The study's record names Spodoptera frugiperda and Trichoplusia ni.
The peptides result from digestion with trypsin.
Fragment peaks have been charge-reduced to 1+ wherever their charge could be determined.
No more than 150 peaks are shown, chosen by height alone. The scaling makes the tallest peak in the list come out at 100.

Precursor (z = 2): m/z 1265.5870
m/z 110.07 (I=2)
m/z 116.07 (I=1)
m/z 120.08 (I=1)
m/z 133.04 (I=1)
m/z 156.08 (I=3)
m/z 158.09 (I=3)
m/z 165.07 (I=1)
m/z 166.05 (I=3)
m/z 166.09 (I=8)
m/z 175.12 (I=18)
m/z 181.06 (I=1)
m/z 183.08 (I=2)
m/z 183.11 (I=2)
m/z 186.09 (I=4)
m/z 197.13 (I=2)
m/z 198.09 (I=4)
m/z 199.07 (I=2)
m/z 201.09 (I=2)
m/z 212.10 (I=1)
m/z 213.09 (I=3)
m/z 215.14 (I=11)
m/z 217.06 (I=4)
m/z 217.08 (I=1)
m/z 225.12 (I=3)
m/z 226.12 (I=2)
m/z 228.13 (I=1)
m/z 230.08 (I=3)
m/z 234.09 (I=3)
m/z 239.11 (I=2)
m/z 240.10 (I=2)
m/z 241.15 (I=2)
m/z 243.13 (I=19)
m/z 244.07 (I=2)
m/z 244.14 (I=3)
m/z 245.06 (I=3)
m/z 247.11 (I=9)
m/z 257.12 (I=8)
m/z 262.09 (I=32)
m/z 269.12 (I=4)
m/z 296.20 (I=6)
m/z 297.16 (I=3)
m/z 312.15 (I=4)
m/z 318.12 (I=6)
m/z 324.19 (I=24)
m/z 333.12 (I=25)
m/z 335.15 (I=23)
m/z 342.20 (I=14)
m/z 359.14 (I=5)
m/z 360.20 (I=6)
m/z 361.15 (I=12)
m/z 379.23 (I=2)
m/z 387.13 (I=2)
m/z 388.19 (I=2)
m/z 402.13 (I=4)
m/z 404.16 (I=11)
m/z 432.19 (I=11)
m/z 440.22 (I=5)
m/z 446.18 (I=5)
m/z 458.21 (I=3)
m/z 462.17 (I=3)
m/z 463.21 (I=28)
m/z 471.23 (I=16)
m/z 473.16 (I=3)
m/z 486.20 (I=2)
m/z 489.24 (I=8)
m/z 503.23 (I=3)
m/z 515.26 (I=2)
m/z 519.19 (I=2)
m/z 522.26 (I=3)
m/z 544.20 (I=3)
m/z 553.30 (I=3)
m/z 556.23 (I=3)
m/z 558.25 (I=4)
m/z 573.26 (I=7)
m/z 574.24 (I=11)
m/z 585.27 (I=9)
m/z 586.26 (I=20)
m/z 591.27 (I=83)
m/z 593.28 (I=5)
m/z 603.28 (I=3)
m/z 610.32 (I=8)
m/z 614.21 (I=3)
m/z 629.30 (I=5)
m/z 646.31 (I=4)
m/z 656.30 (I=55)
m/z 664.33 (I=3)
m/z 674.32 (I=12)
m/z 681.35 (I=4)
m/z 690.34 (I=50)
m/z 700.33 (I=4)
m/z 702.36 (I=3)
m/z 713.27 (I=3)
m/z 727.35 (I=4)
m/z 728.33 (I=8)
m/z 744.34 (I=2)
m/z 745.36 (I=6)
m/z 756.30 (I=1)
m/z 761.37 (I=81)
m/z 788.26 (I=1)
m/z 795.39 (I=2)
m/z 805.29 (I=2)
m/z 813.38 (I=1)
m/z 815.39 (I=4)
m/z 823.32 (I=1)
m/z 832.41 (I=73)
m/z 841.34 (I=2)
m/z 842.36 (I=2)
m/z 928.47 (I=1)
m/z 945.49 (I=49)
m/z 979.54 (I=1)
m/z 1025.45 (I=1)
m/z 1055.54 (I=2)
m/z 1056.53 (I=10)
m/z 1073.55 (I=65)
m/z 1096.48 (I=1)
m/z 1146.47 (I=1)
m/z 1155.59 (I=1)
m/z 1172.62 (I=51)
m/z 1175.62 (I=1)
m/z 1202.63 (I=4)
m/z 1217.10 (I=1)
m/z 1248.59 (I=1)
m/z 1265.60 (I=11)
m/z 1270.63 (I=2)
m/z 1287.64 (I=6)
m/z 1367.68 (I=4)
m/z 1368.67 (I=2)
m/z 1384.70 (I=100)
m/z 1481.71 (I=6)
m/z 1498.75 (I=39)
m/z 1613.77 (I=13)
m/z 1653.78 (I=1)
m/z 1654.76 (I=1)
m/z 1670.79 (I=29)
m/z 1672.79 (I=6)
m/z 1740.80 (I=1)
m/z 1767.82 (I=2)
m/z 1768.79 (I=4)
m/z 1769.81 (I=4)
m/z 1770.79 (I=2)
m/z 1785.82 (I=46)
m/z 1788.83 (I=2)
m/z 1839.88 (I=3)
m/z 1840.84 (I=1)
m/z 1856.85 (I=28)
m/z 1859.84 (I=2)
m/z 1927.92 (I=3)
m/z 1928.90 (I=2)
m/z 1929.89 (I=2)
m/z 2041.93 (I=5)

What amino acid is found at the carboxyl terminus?
Arginine, R.

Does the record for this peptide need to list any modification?
Modified: yes (oxidation on M4, deamidation on N8 and carbamidomethylation on C22).

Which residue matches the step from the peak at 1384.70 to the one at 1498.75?
The gap comes to 114.05. The residue that fits is asparagine (N), residue mass 114.04.

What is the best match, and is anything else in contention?
1) ELVM(+15.99)NAAN(+0.98)GDNPDVQLAAVQQC(+57.02)R, 99%

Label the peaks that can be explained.
1384.70: y12 | 591.27: y4 | 761.37: y6 | 832.41: y7 | 1073.55: y9 | 656.30: b6-H2O | 1172.62: y10 | 690.34: y5 | 945.49: y8 | 1785.82: y16 | 1498.75: y13 | 262.09: internal-M(+15.99)N | 1670.79: y15 | 1856.85: y17 | 463.21: y3 | 333.12: internal-M(+15.99)NA | 324.19: b3-H2O | 335.15: y2 | 586.26: b5-NH3 | 243.13: b2 | 175.12: y1 | 471.23: b4-H2O | 342.20: b3 | 1613.77: y14 | 674.32: b6 | 361.15: internal-VM(+15.99)N | 432.19: internal-VM(+15.99)NA | 215.14: a2 | 574.24: y4-NH3 | 404.16: internal-M(+15.99)NAA | 1056.53: y9-NH3 | 247.11: internal-VM(+15.99) | 585.27: b5-H2O | 610.32: b6-CH4SO | 728.33: b7-NH3 | 257.12: internal-QQ | 489.24: b4 | 573.26: y4-H2O | 360.20: internal-LVM(+15.99) | 745.36: b7 | 1287.64: y11 | 1481.71: y13-NH3 | 318.12: y2-NH3 | 440.22: internal-PDVQ | 446.18: y3-NH3 | 2041.93: y19 | 1768.79: y16-NH3 | 402.13: internal-N(+0.98)GDN | 1367.68: y12-NH3 | 312.15: internal-PDV | 815.39: y7-NH3 | 186.09: internal-NA | 727.35: b7-H2O | 681.35: b7-CH4SO | 158.09: y1-NH3 | 234.09: internal-M(+15.99)N-CO | 213.09: internal-PD | 553.30: internal-PDVQL | 603.28: b5 | 244.14: b2 13C | 225.12: b2-H2O | 744.34: y6-NH3 | 842.36: b8-H2O | 1767.82: y16-H2O | 1270.63: y11-NH3 | 212.10: internal-NP | 228.13: internal-VQ | 1146.47: b11 | 928.47: y8-NH3 | 1840.84: b18 | 133.04: immonium C(cam) | 1155.59: y10-NH3

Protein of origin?
Importin subunit alpha (LOC126912176, A0A2H1V517, Spodoptera frugiperda), residues 71 to 93.

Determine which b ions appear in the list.
b2, b3, b4, b5, b6, b7, b11 and b18.

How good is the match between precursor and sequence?
Compared with the calculated m/z (1265.5867), the error amounts to +0.3 ppm.